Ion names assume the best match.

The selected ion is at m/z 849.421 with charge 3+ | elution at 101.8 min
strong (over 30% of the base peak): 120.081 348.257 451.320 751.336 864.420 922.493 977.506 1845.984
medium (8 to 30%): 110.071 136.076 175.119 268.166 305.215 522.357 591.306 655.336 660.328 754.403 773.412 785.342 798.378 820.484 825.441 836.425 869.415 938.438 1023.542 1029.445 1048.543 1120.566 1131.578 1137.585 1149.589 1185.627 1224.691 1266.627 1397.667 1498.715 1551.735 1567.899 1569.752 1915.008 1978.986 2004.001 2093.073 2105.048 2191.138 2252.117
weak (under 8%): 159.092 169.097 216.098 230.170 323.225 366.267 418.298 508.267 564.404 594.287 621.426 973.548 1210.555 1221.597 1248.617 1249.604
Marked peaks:
m/z 120.08: imm. F
m/z 159.09: imm. W
m/z 169.10: int. PA
m/z 175.12: y1
m/z 216.10: int. NT
m/z 268.17: int. PAV
m/z 305.22: tag ion
m/z 508.27: y3
m/z 591.31: b3
m/z 655.34: y4
m/z 751.34: b4
m/z 754.40: y5
m/z 825.44: y6
m/z 836.43: a5
m/z 864.42: b5
m/z 922.49: y7
m/z 977.51: b6
m/z 1023.54: y8
m/z 1048.54: b7
m/z 1120.57: y9-17
m/z 1131.58: b8-18
m/z 1137.59: y9
m/z 1149.59: b8
m/z 1248.62: y10-18
m/z 1249.60: y10-17
m/z 1266.63: y10
m/z 1397.67: y11
m/z 1498.72: y12
m/z 1551.74: y13-18
m/z 1569.75: y13
Candidates, best first:
#1 (+304.21)-NGDC(+57.02)IIATMENTPAVFFWR (secure)
Mods: a TMTpro tag on the N-terminus and carbamidomethylation on C4; Elemental formula: C108[13C]7H173N27[15N]2O32S2; Theoretical neutral mass: 2545.2418 Da; Explained intensity: 56%; Organism: Rattus norvegicus; Residues whose order the peaks leave open: N1-D3, F17-W18

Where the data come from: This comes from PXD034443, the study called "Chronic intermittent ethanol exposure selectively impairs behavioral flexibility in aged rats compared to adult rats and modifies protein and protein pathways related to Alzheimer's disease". The sample originates from Rattus norvegicus. Sample details: material: hippocampus; time: aged (70 weeks old at start); tmt mix: ethanol gavage and water gavage rats; fraction: 10. enzyme=trypsin. Analysis was carried out on Q Exactive HF.